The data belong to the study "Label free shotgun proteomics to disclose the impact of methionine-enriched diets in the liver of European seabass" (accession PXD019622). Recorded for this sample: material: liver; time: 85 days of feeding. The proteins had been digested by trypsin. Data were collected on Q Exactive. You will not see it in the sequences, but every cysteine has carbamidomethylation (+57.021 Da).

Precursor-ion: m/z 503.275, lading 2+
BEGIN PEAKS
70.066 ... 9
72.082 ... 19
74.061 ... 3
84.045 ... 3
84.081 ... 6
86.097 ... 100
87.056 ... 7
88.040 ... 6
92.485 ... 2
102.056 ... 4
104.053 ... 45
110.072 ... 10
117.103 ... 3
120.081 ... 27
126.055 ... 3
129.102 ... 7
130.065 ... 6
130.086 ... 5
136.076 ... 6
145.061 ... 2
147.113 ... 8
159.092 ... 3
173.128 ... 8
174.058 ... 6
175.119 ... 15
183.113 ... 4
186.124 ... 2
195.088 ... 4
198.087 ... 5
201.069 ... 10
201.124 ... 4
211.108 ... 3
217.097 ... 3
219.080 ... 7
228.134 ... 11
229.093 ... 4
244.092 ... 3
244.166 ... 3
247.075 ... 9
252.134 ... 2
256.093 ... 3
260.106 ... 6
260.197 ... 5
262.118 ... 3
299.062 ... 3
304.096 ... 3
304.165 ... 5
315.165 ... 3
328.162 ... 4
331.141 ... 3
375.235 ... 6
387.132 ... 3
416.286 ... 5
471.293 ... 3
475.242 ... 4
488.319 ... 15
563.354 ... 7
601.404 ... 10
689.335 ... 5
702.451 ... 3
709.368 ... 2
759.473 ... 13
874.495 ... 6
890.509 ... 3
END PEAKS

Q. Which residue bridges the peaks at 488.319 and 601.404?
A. Observed 113.085, residue mass 113.084, matched to leucine or isoleucine (L/I).

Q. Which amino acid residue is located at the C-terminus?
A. The residue is arginine (R).

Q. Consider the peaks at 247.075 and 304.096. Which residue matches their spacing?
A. The two peaks differ by 57.021; this matches glycine (G), residue mass 57.021.

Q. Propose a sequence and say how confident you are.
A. MDGTILSIR
Posterior probability: 0.99
Runners-up: none found

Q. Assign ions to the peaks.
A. immonium T = 74.061 | immonium L/I = 86.097 | immonium D = 88.040 | immonium M = 104.053 | int(LS-CO) = 173.128 | y1 = 175.119 | int(LS-H2O) = 183.113 | int(LS) = 201.124 | a2 = 219.080 | b2 = 247.075 | b3 = 304.096 | y3 = 375.235 | b4-H2O = 387.132 | y4-NH3 = 471.293 | y4 = 488.319 | y5 = 601.404 | y6 = 702.451 | y7 = 759.473 | y8 = 874.495

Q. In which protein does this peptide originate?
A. Sex hormone-binding globulin (shbg, Q5MNV9), residues 257 to 265.